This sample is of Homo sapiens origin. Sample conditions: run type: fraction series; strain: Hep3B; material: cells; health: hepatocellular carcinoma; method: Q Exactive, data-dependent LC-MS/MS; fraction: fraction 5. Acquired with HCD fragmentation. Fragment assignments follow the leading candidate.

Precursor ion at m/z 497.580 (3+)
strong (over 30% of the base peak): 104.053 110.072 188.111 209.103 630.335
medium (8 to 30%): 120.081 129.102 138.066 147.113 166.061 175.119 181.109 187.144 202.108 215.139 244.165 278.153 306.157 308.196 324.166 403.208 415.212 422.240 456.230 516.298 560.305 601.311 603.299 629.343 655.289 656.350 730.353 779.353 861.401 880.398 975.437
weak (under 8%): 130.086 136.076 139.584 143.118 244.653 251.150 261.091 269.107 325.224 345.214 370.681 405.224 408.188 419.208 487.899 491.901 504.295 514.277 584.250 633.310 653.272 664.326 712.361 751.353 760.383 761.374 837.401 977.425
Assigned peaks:
147.113  y1
278.153  y2
415.212  y3
514.277  y4
601.311  y5
730.353  y6
861.401  y7
975.437  y8
209.103  b2
306.157  b3
403.208  b4
202.108  b4^2
516.298  b5
630.335  b6
761.374  b7
129.102  y1-H2O
130.086  y1-NH3
633.310  y11-NH3^2
181.109  a2
491.901  precursor-NH3^3
261.091  internal ME
269.107  internal HM
308.196  internal PPI
324.166  internal SVH
422.240  internal PPIN
456.230  internal PINM
104.053  M immonium
110.072  H immonium
Rank 1: HAPPINMESVHMK
Posterior probability: 99%
Lower-ranked matches: none
Modifications: none
Elemental formula: C64H103N19O18S2
Monoisotopic mass: 1489.7170 Da
Matched intensity: 61%
Protein match: Coatomer subunit delta (ARCN1, P48444)
Protein positions: 265-277
Protein's organism: Homo sapiens
Measured neutral mass: 1489.718 Da
Order not shown by the fragments: H1-A2